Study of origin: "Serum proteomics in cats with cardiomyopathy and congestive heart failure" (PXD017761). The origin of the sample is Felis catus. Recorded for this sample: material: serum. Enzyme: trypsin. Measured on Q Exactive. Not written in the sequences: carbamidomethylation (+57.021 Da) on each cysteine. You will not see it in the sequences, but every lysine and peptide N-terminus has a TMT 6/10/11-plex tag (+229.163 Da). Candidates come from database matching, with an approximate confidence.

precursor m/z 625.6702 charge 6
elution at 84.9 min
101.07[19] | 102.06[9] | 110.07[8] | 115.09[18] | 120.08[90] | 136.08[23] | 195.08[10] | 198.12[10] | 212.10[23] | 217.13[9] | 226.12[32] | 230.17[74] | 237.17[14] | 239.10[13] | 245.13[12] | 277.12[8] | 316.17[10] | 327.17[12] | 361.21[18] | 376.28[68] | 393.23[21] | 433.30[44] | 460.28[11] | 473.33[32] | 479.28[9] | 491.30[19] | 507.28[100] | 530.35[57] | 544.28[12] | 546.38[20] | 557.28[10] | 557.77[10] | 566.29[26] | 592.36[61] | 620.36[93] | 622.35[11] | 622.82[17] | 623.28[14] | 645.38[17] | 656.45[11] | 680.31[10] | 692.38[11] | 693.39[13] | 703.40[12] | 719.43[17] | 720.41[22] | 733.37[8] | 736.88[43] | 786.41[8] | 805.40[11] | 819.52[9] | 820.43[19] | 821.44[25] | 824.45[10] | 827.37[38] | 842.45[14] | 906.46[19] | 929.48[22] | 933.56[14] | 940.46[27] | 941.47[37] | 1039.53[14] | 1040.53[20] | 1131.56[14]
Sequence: YNIVPEKEESPFALDVQTVPQTCDGPK
P(correct): 99%
Alternatives: none close
Calculated monoisotopic mass: 3747.9638 Da
Bond coverage: 13 of 26
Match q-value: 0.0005
From protein: Alpha-2-macroglobulin (A2M, A0ABI7YCN6)
Position in protein: 1320-1346
Taxon: Felis catus
Stretches of unproven order: P5-S10, P11-F12, A13-V19, P20-Q21
Matched peaks: 101.07 immonium Q; 102.06 immonium E; 120.08 immonium F; 136.08 immonium Y; 198.12 int PQ-28; 217.13 int PF-28; 226.12 int PQ; 230.17 tag ion; 237.17 y2^2+; 245.13 int PF; 316.17 int PFA; 327.17 int PQT; 376.28 y1; 393.23 b1; 473.33 y2; 479.28 a2; 507.28 b2; 530.35 y3; 544.28 int PFALD; 557.28 y8-18^2+; 557.77 y8-17^2+; 566.29 y8^2+; 592.36 a3; 620.36 b3; 645.38 y4; 719.43 b4; 805.40 y5; 824.45 b10^2+; 842.45 int PEKEE; 906.46 y6; 929.48 y15^2+; 1131.56 y8